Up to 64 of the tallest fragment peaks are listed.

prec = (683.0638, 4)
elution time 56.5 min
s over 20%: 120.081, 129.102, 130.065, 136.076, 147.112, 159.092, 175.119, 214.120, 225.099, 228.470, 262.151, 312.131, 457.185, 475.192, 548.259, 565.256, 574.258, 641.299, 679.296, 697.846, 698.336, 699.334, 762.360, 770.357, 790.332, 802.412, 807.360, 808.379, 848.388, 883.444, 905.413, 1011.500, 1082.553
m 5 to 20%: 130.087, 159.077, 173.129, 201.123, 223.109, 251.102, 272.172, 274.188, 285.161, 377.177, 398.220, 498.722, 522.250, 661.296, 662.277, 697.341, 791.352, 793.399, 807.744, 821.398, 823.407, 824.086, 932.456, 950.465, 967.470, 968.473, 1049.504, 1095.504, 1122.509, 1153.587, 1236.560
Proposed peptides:
* SHSYVPMGHVWLEGDNLQNSTDSR (0.99)
Modifications: none
Cleavages seen: 17 of 23
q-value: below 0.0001
Taxon: Homo sapiens
Neutral mass: 2728.226 Da
Order not shown by the fragments: S1-H2, P6-H9, G14-D15, S20-T21
Peak annotations: 175.119 is y1, 262.151 is y2, 377.177 is y3, 565.256 is y5, 679.296 is y6, 807.360 is y7, 225.099 is b2, 312.131 is b3, 475.192 is b4, 574.258 is b5, 498.722 is b9^2, 1095.504 is b10, 548.259 is b10^2, 641.299 is b11^2, 697.846 is b12^2, 762.360 is b13^2, 848.388 is b15^2, 905.413 is b16^2, 661.296 is y6-H2O, 662.277 is y6-NH3, 790.332 is y7-NH3, 457.185 is b4-H2O, 223.109 is int(SY-CO), 251.102 is int(SY), 522.250 is int(PMGHV), 136.076 is Imm-Y, 159.092 is Imm-W

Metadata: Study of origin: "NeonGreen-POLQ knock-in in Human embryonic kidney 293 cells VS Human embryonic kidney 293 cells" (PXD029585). Sample: Homo sapiens. Experimental condition: strain: HEK-293T; material: nuclear extract; extract: mNeonGreen-Trap immunoprecipitation. Enzyme used for proteolysis: trypsin. Spectra were recorded on Orbitrap Exploris 480 using HCD fragmentation.